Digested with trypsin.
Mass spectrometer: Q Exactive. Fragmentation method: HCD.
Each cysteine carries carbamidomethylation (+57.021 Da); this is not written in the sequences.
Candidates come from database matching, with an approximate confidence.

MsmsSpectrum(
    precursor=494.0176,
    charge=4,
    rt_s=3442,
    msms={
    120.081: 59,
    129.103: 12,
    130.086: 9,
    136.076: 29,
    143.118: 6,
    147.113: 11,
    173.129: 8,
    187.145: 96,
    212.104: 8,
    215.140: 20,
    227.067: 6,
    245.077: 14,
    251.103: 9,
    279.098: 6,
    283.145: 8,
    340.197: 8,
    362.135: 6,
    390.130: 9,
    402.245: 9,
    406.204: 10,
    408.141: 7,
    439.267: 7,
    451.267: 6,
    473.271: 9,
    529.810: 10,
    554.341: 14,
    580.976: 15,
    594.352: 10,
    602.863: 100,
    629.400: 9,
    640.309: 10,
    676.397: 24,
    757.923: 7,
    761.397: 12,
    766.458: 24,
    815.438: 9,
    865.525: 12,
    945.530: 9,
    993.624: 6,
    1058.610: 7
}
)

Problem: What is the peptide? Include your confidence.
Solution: TLEDYFPNKVHQQLIK - 99%

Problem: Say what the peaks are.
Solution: imm(F) 120.081, y1-H2O 129.103, y1-NH3 130.086, imm(Y) 136.076, y1 147.113, y3^2 187.145, int(PN) 212.104, b2 215.140, int(ED-H2O) 227.067, int(ED) 245.077, int(DY-CO) 251.103, int(DY) 279.098, int(PNK) 340.197, int(EDY-H2O) 390.130, y10^3 402.245, int(EDY) 408.141, int(PNKV) 439.267, y11^3 451.267, y9^2 554.341, y10-NH3^2 594.352, y10^2 602.863, y5 629.400, y11^2 676.397, y12^2 757.923, y6 766.458, y13^2 815.438, y7 865.525, y8 993.624

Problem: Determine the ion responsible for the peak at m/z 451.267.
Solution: At m/z 451.267 the ion is y11^3, which denotes the last 11 residues (FPNKVHQQLIK), charge 3+.

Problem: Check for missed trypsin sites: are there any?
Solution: 1, located after K9.

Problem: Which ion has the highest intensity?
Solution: The peak at m/z 602.863 belongs to y10^2, i.e. the last 10 residues (PNKVHQQLIK), charge 2+.

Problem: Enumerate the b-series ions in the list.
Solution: b2.